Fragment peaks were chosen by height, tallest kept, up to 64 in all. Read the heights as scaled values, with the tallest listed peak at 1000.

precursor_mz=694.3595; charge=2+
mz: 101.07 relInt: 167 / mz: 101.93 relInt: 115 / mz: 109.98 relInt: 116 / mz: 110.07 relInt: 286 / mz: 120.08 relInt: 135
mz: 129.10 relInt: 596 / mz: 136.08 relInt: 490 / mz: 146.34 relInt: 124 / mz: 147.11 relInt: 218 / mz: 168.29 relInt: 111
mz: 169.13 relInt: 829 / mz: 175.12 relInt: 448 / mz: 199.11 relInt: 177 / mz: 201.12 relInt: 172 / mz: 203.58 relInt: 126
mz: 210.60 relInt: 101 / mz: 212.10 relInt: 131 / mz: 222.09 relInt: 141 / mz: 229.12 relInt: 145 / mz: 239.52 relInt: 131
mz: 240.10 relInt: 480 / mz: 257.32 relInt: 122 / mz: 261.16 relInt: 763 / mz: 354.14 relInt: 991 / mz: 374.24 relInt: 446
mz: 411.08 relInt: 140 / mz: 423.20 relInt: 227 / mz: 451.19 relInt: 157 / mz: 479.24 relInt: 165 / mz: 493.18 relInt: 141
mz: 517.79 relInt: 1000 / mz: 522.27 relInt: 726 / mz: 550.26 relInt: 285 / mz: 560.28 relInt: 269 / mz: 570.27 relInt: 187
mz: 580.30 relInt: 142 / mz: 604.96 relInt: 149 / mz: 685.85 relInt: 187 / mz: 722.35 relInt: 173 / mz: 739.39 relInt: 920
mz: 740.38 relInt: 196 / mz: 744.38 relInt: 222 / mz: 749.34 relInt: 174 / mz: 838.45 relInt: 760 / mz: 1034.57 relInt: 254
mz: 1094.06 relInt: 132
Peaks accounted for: 101.07 = Imm-Q, 110.07 = Imm-H, 129.10 = y1-H2O, 147.11 = y1, 212.10 = a2, 222.09 = b2-H2O, 240.10 = b2, 261.16 = y3, 354.14 = b3, 374.24 = y4, 423.20 = a4, 451.19 = b4, 479.24 = internal-NNHI, 517.79 = y10 2+, 522.27 = a5, 550.26 = b5, 685.85 = precursor-NH3 2+, 722.35 = y7-NH3, 739.39 = y7, 838.45 = y8, 1034.57 = y10
Proposed sequence: [Gln->pyro-Glu]-QQNPVVNNHIGGK, 99%
PTMs: cyclisation to pyroglutamate on the N-terminus
Molecular formula: C59H94N20O19
Calculated mass: 1386.7004 Da
Mass error: +2.9 ppm
Explained intensity: 64%
From protein: Integrator complex subunit 6 (INTS6, Q9UL03)
Protein positions: 668-680
Organism: Homo sapiens
Order taken from the database: Q1-Q2, N7-H9

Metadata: The origin of the sample is Homo sapiens. Sample conditions: strain: COLO320. Peptides were generated by digestion with trypsin. Peptides were fragmented with HCD.